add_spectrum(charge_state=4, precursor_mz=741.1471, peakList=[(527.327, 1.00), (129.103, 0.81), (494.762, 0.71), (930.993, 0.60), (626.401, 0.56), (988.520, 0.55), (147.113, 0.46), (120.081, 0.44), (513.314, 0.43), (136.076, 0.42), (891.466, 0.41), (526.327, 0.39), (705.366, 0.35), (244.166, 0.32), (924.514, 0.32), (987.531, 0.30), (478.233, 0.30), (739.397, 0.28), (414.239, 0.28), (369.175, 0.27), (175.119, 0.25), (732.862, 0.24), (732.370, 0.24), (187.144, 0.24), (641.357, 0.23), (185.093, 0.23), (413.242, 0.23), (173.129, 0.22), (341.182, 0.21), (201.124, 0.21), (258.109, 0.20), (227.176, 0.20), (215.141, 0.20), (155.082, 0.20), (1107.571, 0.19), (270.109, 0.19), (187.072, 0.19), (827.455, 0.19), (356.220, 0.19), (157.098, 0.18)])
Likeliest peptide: GPDVKLEGPDVSLKGPGVDLPSVNLSM[Oxidation]PK (strong, 90%)
Calculated mass: 2960.5529 Da
Error: +2.2 ppm
Explained intensity: 50%
Bonds covered: 12 of 28
Source protein: Neuroblast differentiation-associated protein AHNAK (AHNAK, Q09666)
Annotation: 129.10 [y1-H2O] | 494.76 [y9++] | 930.99 [b19++] | 988.52 [y9] | 147.11 [y1] | 891.47 [y8] | 705.37 [y6] | 244.17 [y2] | 924.51 [y9-CH4SO] | 987.53 [b20++] | 478.23 [y4] | 739.40 [b7] | 414.24 [y4-CH4SO] | 369.18 [b4] | 341.18 [a4] | 155.08 [b2] | 1107.57 [b11] | 270.11 [b3]

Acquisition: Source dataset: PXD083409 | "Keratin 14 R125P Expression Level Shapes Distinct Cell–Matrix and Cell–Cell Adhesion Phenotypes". Sample: Homo sapiens. Recorded for this sample: material: integrin adhesion complexes from keratinocytes; time: 72 h culture; extract: DTBP-crosslinked integrin adhesion complex isolation, in-gel trypsin digestion. Proteolysis: trypsin. The mass spectrometer used for acquisition was Q Exactive HF.